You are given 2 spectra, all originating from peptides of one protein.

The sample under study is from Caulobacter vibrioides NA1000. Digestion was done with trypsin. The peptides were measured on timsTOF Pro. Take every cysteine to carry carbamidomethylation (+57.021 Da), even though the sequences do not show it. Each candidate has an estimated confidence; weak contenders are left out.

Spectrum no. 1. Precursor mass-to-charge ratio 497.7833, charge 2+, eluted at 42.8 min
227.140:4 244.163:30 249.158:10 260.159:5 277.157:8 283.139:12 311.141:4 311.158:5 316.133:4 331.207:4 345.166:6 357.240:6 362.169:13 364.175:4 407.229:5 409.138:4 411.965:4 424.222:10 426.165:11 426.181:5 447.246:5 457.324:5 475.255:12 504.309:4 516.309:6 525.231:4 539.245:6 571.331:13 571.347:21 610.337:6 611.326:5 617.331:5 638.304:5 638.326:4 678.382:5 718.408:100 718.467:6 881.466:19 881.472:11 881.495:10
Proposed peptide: LYFDVIPK
Probability: 99%
Peak assignments:
227.140 4 y2-NH3
244.163 30 y2
249.158 10 a2
260.159 5 unassigned
277.157 8 b2
283.139 12 unassigned
311.141 4 unassigned
311.158 5 unassigned
316.133 4 unassigned
331.207 4 unassigned
345.166 6 unassigned
357.240 6 unassigned
362.169 13 internal-FDV
364.175 4 unassigned
407.229 5 unassigned
409.138 4 unassigned
411.965 4 unassigned
424.222 10 b3
426.165 11 internal-YFD
426.181 5 unassigned
447.246 5 unassigned
457.324 5 unassigned
475.255 12 internal-FDVI
504.309 4 unassigned
516.309 6 unassigned
525.231 4 internal-YFDV
539.245 6 b4
571.331 13 unassigned
571.347 21 y5
610.337 6 unassigned
611.326 5 unassigned
617.331 5 unassigned
638.304 5 unassigned
638.326 4 b5
678.382 5 unassigned
718.408 100 y6
718.467 6 unassigned
881.466 19 unassigned
881.472 11 y7
881.495 10 unassigned

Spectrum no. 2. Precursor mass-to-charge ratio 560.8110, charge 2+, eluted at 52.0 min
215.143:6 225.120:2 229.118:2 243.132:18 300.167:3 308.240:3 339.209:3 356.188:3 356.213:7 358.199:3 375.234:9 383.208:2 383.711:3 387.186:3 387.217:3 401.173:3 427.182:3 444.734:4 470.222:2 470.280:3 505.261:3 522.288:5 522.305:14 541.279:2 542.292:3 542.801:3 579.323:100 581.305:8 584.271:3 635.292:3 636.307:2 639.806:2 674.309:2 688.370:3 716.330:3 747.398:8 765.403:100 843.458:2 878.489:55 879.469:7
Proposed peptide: EILWGFLSR
Probability: 99%
Peak assignments:
215.143 6 a2
225.120 2 b2-H2O
229.118 2 unassigned
243.132 18 b2
300.167 3 internal-LW
308.240 3 unassigned
339.209 3 unassigned
356.188 3 unassigned
356.213 7 b3
358.199 3 unassigned
375.234 9 y3
383.208 2 y6++
383.711 3 unassigned
387.186 3 unassigned
387.217 3 unassigned
401.173 3 unassigned
427.182 3 unassigned
444.734 4 unassigned
470.222 2 unassigned
470.280 3 unassigned
505.261 3 unassigned
522.288 5 unassigned
522.305 14 y4
541.279 2 unassigned
542.292 3 b4
542.801 3 unassigned
579.323 100 y5
581.305 8 b5-H2O
584.271 3 unassigned
635.292 3 unassigned
636.307 2 unassigned
639.806 2 unassigned
674.309 2 unassigned
688.370 3 unassigned
716.330 3 unassigned
747.398 8 y6-H2O
765.403 100 y6
843.458 2 unassigned
878.489 55 y7
879.469 7 unassigned

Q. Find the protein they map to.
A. Lysine--tRNA ligase (lysS, B8GXH3).

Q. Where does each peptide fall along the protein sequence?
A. LYFDVIPK (357-364), EILWGFLSR (422-430).

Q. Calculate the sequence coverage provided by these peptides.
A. That is 17 of 552 residues, so 3%.